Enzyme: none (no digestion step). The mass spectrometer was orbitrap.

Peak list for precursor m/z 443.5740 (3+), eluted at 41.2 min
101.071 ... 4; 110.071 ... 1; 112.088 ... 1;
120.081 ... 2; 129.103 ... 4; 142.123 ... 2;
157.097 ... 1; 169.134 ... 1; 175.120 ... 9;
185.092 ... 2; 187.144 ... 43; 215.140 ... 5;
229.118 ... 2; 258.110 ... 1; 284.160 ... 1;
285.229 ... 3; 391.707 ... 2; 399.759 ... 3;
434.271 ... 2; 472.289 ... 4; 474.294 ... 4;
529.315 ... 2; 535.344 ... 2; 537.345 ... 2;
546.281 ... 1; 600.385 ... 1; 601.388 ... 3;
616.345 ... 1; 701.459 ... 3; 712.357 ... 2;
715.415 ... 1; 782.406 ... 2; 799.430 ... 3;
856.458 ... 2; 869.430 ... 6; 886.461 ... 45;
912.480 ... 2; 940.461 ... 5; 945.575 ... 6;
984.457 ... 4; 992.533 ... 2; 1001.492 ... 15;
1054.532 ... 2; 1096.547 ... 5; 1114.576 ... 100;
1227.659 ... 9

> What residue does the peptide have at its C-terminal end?
R, that is, arginine.

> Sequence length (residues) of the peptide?
It has 11 residues.

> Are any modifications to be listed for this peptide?
No, nothing to report.

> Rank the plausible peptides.
* TIIDSPRFSHR [very high]

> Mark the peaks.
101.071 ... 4 ?; 110.071 ... 1 imm H; 112.088 ... 1 imm R-NH3;
120.081 ... 2 imm F; 129.103 ... 4 ?; 142.123 ... 2 ?;
157.097 ... 1 SP-CO internal; 169.134 ... 1 ?; 175.120 ... 9 y1;
185.092 ... 2 SP internal; 187.144 ... 43 a2; 215.140 ... 5 b2;
229.118 ... 2 ID internal; 258.110 ... 1 ?; 284.160 ... 1 ?;
285.229 ... 3 ?; 391.707 ... 2 y6-NH3++; 399.759 ... 3 ?;
434.271 ... 2 ?; 472.289 ... 4 ?; 474.294 ... 4 ?;
529.315 ... 2 ?; 535.344 ... 2 ?; 537.345 ... 2 ?;
546.281 ... 1 y4; 600.385 ... 1 ?; 601.388 ... 3 ?;
616.345 ... 1 ?; 701.459 ... 3 ?; 712.357 ... 2 ?;
715.415 ... 1 ?; 782.406 ... 2 y6-NH3; 799.430 ... 3 y6;
856.458 ... 2 ?; 869.430 ... 6 y7-NH3; 886.461 ... 45 y7;
912.480 ... 2 ?; 940.461 ... 5 ?; 945.575 ... 6 ?;
984.457 ... 4 y8-NH3; 992.533 ... 2 ?; 1001.492 ... 15 y8;
1054.532 ... 2 ?; 1096.547 ... 5 ?; 1114.576 ... 100 y9;
1227.659 ... 9 y10

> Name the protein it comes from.
Beta-hexosaminidase subunit beta (HEXB, P07686), residues 193 to 203.

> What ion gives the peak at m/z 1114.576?
mz=1114.576; ion=y9; description=the last 9 residues (IDSPRFSHR), charge 1+

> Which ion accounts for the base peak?
m/z 1114.576 = y9; the last 9 residues (IDSPRFSHR), charge 1+.